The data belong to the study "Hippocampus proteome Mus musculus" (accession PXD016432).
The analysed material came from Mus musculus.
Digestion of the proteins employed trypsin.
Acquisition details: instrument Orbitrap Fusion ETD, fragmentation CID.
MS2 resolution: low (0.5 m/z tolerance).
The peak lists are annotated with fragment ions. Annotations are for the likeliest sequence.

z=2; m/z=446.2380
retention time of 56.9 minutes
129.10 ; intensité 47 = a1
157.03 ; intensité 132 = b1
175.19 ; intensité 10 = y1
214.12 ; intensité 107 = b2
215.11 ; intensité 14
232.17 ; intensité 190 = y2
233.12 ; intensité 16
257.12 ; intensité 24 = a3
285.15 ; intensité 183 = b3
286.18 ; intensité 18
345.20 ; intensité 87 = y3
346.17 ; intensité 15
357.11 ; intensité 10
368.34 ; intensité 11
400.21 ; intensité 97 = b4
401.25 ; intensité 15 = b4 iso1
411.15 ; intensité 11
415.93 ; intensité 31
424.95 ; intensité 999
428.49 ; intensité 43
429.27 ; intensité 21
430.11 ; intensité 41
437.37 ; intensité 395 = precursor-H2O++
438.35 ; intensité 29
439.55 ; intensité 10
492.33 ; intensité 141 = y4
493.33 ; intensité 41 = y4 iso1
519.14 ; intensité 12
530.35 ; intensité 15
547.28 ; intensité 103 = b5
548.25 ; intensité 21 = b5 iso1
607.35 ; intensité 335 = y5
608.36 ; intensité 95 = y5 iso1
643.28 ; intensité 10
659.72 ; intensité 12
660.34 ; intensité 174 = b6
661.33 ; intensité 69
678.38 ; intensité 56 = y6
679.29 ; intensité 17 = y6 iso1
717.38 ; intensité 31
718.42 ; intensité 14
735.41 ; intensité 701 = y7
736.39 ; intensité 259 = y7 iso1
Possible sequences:
- (carb)-IGADFLGR: 85%
Modified residues: carbamylation on the N-terminus
Formula: C39H62N12O12
Error: +0.5 ppm
Backbone bonds with an ion: 7 of 7
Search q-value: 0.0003
Observed mass: 890.461 Da